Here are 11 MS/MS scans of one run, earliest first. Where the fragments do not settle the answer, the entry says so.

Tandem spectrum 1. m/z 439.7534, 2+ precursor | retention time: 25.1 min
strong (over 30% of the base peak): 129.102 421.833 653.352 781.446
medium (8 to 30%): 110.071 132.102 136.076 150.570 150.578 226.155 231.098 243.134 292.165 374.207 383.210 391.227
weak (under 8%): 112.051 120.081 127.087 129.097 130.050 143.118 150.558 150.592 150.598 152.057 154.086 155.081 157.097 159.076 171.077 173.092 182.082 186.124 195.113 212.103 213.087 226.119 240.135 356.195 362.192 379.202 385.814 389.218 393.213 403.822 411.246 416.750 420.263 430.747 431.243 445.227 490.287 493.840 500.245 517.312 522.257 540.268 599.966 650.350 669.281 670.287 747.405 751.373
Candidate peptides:
#1 PKYKTEL (confidence 75%)
Marked peaks: 132.10 [y1], 362.19 [y3], 490.29 [y4], 653.35 [y5], 781.45 [y6], 391.23 [y6++], 226.16 [b2], 389.22 [b3], 517.31 [b4], 747.41 [b6], 374.21 [b6++], 243.13 [y2-H2O], 430.75 [prec-H2O++], 431.24 [prec-NH3++], 393.21 [int YKT], 420.26 [int KYK], 522.26 [int YKTE], 136.08 [Y immonium]

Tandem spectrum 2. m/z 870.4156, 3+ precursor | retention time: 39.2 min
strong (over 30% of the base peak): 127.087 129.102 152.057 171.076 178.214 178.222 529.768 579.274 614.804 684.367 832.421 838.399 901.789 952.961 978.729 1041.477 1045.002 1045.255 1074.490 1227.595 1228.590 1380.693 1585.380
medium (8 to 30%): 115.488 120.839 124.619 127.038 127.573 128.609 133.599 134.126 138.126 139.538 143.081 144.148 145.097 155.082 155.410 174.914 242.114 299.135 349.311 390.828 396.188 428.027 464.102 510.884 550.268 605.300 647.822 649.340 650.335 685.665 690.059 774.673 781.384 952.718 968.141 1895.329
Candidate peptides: no confident match

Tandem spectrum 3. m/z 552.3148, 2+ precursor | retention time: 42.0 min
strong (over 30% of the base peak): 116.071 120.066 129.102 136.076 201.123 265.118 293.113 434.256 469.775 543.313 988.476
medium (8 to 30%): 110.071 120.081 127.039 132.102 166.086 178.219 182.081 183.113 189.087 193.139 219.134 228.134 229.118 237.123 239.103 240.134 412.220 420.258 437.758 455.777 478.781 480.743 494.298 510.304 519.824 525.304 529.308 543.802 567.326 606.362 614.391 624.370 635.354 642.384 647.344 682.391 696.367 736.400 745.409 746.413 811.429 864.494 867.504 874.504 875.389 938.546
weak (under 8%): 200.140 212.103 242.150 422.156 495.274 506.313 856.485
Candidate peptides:
#1 (-17.03)-QKKTRELAF (confidence 85%)
Chemical formula: C50H82N14O14
Protein match: Dedicator of cytokinesis protein 6 (DOCK6, Q96HP0)
Residues: 1910-1918
Taxon: Homo sapiens
Marked peaks: 166.09 [y1], 237.12 [y2], 635.35 [y5], 736.40 [y6], 864.49 [y7], 240.13 [b2], 867.50 [b7], 434.26 [b7++], 938.55 [b8], 469.78 [b8++], 543.31 [prec-H2O++], 543.80 [prec-NH3++], 120.08 [F immonium]

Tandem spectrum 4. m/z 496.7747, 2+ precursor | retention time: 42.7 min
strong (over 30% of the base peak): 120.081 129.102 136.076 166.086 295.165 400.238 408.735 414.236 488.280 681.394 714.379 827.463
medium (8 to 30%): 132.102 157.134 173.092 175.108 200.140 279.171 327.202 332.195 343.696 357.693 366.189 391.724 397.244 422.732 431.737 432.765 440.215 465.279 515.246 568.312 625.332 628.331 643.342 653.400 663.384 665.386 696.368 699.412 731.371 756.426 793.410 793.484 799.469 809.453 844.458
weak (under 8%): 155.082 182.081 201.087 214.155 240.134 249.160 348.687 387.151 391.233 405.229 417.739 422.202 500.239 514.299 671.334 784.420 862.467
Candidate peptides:
#1 AKKGEEALF (confidence 85%)
Chemical formula: C45H73N11O14
Protein match: Translocation protein SEC62 (SEC62, Q99442)
Residues: 64-72
Taxon: Homo sapiens
Marked peaks: 166.09 [y1], 279.17 [y2], 793.41 [y7], 200.14 [b2], 514.30 [b5], 643.34 [b6], 714.38 [b7], 357.69 [b7++], 827.46 [b8], 414.24 [b8++], 332.20 [y3-H2O], 625.33 [b6-H2O], 696.37 [b7-H2O], 348.69 [b7-H2O++], 809.45 [b8-H2O], 405.23 [b8-H2O++], 799.47 [a8], 387.15 [int GEEA], 120.08 [F immonium]

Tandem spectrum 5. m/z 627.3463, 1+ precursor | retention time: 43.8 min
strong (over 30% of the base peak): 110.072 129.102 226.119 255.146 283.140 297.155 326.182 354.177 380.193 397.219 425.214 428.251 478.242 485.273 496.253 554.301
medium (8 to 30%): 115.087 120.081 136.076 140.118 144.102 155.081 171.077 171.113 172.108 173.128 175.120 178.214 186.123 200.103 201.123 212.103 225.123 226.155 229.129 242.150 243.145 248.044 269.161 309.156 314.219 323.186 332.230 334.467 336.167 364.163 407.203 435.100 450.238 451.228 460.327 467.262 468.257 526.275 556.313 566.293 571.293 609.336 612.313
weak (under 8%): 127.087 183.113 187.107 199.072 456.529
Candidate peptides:
#1 AAGPGAAL (confidence 95%)
Chemical formula: C27H46N8O9
Protein match: PHD finger protein 10 (PHF10, Q8WUB8)
Residues: 4-11
Taxon: Homo sapiens
Marked peaks: 428.25 [y5], 485.27 [y6], 556.31 [y7], 200.10 [b3], 297.16 [b4], 354.18 [b5], 425.21 [b6], 496.25 [b7], 336.17 [b5-H2O], 407.20 [b6-H2O], 478.24 [b7-H2O], 115.09 [a2], 172.11 [a3], 269.16 [a4], 326.18 [a5], 397.22 [a6], 468.26 [a7], 609.34 [prec-H2O], 212.10 [int GPG], 226.12 [int AGP], 283.14 [int AGPG]

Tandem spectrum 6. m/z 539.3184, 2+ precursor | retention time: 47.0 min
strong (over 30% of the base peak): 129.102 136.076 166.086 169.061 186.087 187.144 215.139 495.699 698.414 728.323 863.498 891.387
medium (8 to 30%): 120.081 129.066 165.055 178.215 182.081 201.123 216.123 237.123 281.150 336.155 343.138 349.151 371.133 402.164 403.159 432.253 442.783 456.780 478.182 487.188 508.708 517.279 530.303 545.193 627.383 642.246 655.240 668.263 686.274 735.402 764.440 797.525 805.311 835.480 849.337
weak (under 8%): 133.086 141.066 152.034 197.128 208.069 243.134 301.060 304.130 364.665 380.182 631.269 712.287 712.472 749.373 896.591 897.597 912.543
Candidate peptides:
#1 TLKKLQEAF (confidence 80%)
Marked peaks: 166.09 [y1], 237.12 [y2], 735.40 [y6], 863.50 [y7], 432.25 [y7++], 215.14 [b2], 712.47 [b6], 912.54 [b8], 456.78 [b8++], 197.13 [b2-H2O], 187.14 [a2], 120.08 [F immonium]

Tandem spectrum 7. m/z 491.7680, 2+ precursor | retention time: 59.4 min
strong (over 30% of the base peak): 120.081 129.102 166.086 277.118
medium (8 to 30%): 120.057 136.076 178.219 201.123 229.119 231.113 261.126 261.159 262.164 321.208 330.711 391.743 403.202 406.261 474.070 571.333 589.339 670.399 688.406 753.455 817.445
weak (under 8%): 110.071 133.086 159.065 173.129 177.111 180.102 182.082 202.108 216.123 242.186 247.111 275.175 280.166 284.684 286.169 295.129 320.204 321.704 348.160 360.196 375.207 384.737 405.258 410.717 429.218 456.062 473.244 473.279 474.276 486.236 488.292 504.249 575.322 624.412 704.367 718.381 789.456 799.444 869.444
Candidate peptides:
#1 IKM(+15.99)VTVEF (confidence 95%)
Chemical formula: C45H75N9O13S
Protein match: Fermitin family homolog 2 (FERMT2, Q96AC1)
Residues: 621-628
Taxon: Homo sapiens
Marked peaks: 166.09 [y1], 295.13 [y2], 869.44 [y7], 242.19 [b2], 488.29 [b4], 589.34 [b5], 688.41 [b6], 817.45 [b7], 277.12 [y2-H2O], 571.33 [b5-H2O], 286.17 [b5-H2O++], 624.41 [b6-CH4SO], 670.40 [b6-H2O], 753.46 [b7-CH4SO], 799.44 [b7-H2O], 789.46 [a7], 173.13 [int VT-CO], 201.12 [int VT], 229.12 [int VE], 247.11 [int M(+15.99)V], 348.16 [int M(+15.99)VT], 375.21 [int KM(+15.99)V], 120.08 [F immonium]

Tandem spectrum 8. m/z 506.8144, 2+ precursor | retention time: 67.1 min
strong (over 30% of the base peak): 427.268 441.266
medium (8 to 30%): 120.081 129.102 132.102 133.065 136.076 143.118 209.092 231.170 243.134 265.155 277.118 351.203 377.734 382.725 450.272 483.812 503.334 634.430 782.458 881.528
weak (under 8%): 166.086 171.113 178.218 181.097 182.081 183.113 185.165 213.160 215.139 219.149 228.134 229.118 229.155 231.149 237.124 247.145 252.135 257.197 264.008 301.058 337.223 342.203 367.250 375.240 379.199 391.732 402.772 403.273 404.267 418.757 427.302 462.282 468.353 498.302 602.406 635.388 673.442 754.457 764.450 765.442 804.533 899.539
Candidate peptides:
#1 (-17.03)-QPAVKKFVL (confidence 90%)
Chemical formula: C50H81N11O11
Protein match: Tyrosine-protein phosphatase non-receptor type 23 (PTPN23, Q9H3S7)
Residues: 23-31
Taxon: Homo sapiens
Marked peaks: 132.10 [y1], 231.17 [y2], 634.43 [y5], 367.25 [y6++], 804.53 [y7], 402.77 [y7++], 209.09 [b2], 379.20 [b4], 635.39 [b6], 782.46 [b7], 391.73 [b7++], 881.53 [b8], 441.27 [b8++], 213.16 [y2-H2O], 764.45 [b7-H2O], 382.73 [b7-H2O++], 181.10 [a2], 252.14 [a3], 351.20 [a4], 754.46 [a7], 498.30 [prec-NH3++], 375.24 [int KFV], 404.27 [int KKF], 427.30 [int AVKK], 503.33 [int VKKF], 120.08 [F immonium]

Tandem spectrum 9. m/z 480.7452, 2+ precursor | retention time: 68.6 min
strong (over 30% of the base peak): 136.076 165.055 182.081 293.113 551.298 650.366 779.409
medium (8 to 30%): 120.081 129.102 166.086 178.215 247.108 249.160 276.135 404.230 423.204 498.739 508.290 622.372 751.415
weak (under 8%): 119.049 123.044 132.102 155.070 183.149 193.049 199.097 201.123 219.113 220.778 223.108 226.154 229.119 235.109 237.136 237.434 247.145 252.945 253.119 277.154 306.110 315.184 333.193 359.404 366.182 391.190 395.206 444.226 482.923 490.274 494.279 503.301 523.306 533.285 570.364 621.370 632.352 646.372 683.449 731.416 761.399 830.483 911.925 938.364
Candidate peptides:
#1 KGFAFVEY (confidence 90%)
Chemical formula: C48H65N9O12
Protein match: Poly(U)-binding-splicing factor PUF60 (PUF60, Q9UHX1)
Residues: 170-177
Taxon: Homo sapiens
Marked peaks: 182.08 [y1], 333.19 [b3], 404.23 [b4], 551.30 [b5], 650.37 [b6], 779.41 [b7], 293.11 [y2-H2O], 315.18 [b3-H2O], 533.29 [b5-H2O], 632.35 [b6-H2O], 761.40 [b7-H2O], 523.31 [a5], 622.37 [a6], 751.42 [a7], 201.12 [int VE-CO], 219.11 [int FA], 229.12 [int VE], 247.15 [int FV], 276.14 [int GFA], 366.18 [int FAF], 423.20 [int GFAF], 120.08 [F immonium], 136.08 [Y immonium]

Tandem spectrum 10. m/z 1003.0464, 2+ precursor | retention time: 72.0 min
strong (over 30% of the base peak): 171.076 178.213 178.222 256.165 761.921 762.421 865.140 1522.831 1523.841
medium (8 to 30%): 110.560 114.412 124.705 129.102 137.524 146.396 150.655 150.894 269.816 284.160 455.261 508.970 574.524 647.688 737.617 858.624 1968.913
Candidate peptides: no reliable match

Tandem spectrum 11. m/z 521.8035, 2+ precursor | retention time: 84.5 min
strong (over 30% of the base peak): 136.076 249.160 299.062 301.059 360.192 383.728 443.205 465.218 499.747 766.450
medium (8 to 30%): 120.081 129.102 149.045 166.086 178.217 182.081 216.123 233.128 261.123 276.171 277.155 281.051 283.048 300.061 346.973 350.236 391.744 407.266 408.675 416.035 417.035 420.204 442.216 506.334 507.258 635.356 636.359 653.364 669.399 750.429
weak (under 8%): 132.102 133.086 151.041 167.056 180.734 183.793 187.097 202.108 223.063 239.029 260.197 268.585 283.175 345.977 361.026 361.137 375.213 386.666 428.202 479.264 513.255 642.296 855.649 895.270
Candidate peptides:
#1 YIPYVFKL (confidence 98%)
Chemical formula: C55H79N9O11
Protein match: Apolipoprotein B-100 (APOB, P04114)
Residues: 4340-4347
Taxon: Homo sapiens
Marked peaks: 132.10 [y1], 260.20 [y2], 407.27 [y3], 506.33 [y4], 669.40 [y5], 766.45 [y6], 383.73 [y6++], 277.16 [b2], 375.21 [y6-NH3++], 249.16 [a2], 360.19 [int PYV], 507.26 [int PYVF], 635.36 [int PYVFK], 120.08 [F immonium], 136.08 [Y immonium]

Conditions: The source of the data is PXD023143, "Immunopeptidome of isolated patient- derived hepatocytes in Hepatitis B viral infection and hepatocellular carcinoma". Species: Homo sapiens. Sample conditions: extract: HLA-I bound peptides (immunoprecipitation). Proteolytic digestion was not part of the sample preparation. Fragmentation: HCD; instrument: Orbitrap Fusion Lumos.